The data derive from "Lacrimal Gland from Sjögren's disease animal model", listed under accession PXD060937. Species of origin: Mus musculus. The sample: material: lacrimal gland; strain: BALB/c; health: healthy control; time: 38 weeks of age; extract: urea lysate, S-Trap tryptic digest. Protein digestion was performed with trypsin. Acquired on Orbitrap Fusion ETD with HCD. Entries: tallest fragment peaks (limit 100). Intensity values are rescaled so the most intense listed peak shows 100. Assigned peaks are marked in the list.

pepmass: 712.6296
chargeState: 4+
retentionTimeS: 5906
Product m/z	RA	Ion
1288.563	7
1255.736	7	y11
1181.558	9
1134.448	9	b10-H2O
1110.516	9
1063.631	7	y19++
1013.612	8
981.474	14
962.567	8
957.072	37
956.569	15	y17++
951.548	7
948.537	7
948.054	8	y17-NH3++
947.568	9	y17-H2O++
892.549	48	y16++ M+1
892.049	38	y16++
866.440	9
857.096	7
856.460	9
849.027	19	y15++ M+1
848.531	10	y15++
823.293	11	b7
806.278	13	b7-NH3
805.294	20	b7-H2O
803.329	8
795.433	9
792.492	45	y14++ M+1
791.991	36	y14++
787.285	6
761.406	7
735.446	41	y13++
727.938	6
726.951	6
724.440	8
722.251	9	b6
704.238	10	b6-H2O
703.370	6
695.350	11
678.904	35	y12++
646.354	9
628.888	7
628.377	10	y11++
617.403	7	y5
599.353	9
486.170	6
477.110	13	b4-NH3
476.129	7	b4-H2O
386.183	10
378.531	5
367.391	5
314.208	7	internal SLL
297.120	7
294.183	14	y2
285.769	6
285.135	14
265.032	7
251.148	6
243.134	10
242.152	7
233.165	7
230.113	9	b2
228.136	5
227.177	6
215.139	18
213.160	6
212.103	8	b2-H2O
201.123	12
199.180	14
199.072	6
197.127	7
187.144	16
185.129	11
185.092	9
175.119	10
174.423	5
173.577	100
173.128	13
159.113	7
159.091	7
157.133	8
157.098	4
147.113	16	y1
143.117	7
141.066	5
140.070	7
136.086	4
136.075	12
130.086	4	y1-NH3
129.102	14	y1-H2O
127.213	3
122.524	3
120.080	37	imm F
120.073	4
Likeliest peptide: QTC(mmts)DLDTLESLLLTAADRPKPLLFK
How sure: 99%
Chemical formula: C126H211N31O39S2 | Calculated monoisotopic mass: 2846.4922 Da | Precursor mass error: -1.0 ppm | Bonds covered: 13 of 24 | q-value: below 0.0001 | Species: Mus musculus | Neutral mass: 2846.489 Da